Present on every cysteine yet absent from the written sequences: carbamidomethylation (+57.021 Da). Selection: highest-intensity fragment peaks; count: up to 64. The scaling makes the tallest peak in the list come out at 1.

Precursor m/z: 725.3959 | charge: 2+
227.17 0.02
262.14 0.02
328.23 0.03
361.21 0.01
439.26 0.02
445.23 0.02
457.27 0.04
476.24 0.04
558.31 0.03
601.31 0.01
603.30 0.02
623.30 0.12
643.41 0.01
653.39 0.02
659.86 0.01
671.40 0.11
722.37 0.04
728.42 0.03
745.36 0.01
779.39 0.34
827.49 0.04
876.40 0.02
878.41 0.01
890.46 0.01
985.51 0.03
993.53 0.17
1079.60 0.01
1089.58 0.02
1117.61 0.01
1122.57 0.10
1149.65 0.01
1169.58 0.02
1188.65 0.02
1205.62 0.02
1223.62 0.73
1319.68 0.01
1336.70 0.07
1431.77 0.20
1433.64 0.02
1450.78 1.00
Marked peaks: y2 +DK = 262.14, y3 +V = 361.21, y4 +D = 476.24, y5 +F = 623.30, y6 +V = 722.37, y7 +G = 779.39, y8 +K[+86.0368] = 993.53, y9 +E = 1122.57, y10 +T = 1223.62, y11 +I = 1336.70, b2 +II = 227.17, b3 +T = 328.23, b4 +E = 457.27, b5 +K[+86.0368] = 671.40, b6 +G = 728.42, b7 +V = 827.49, b9 +FD = 1089.58, b10 +V = 1188.65, y10-H2O = 1205.62, y10-H2O++ = 603.30, y11-NH3 = 1319.68, b4-H2O = 439.26, b5-H2O = 653.39, a5 = 643.41, int TEK[+86.0368] = 445.23, int ITEK[+86.0368] = 558.31
Peptide: IITEK[+86.0368]GVFDVDK
Match confidence: strong, 90%
Mods: hydroxyisobutyrylation on K5
Monoisotopic mass: 1448.7763 Da
Mass error: +0.7 ppm
Intensity explained: 61%
From protein: Succinyl-CoA:3-ketoacid coenzyme A transferase 1, mitochondrial (Oxct1, Q9D0K2)
Residues: 469-480
Measured neutral mass: 1448.777 Da
Residues whose order the peaks leave open: D11-K12

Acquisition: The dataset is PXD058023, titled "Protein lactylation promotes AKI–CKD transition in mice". Source organism: Mus musculus. The proteins were cleaved with trypsin. Recorded on timsTOF Pro. Fragment peaks have been charge-reduced to 1+ wherever their charge could be determined.